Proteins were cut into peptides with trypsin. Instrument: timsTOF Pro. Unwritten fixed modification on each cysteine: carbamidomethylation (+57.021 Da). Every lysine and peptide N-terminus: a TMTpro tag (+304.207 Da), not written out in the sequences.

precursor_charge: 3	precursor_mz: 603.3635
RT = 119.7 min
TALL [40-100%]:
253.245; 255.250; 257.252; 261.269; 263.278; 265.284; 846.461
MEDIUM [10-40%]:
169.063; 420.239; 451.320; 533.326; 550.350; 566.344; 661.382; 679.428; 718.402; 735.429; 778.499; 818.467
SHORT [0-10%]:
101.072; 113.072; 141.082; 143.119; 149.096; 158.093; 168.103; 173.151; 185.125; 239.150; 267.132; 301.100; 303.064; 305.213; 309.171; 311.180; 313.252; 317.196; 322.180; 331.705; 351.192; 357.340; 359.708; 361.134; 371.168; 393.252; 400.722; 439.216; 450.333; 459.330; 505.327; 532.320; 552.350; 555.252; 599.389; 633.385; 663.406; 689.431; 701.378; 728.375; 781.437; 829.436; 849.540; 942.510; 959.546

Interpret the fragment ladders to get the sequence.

In neutral form, the 3+ precursor at m/z 603.3635 has a mass of 1807.069 Da.

y series, read from the C-terminus, starting from water plus a proton (19.018):
y1 451.320: +432.302 = K(+304.21)
y2 566.344: +115.024 = D
y3 679.428: +113.084 = L/I
y4 778.499: +99.071 = V
y5 849.540: +71.041 = A
From the final y ion to the whole peptide (MH+): 958.54 = a stretch that the mass alone does not identify

Starting from a proton (1.007), the b series reads from the N-terminus:
b1 420.239: +419.232 = D with the terminal +304.21
b2 533.326: +113.087 = L/I
b3 661.382: +128.056 = Q
b4 718.402: +57.020 = G
b5 846.461: +128.059 = Q
b6 959.546: +113.085 = L/I

DIQGQLAVLDK matches; calculated mass 1807.070 Da. Telling L from I takes more than these masses.

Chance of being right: 98%
Annotation: 451.320 y1, 566.344 y2, 679.428 y3, 778.499 y4, 849.540 y5, 420.239 b1, 533.326 b2, 661.382 b3, 718.402 b4, 846.461 b5, 959.546 b6, 331.705 y3-17^2, 701.378 b4-17, 829.436 b5-17, 942.510 b6-17, 505.327 a2, 633.385 a3, 818.467 a5, 101.072 immonium Q, 305.213 tag ion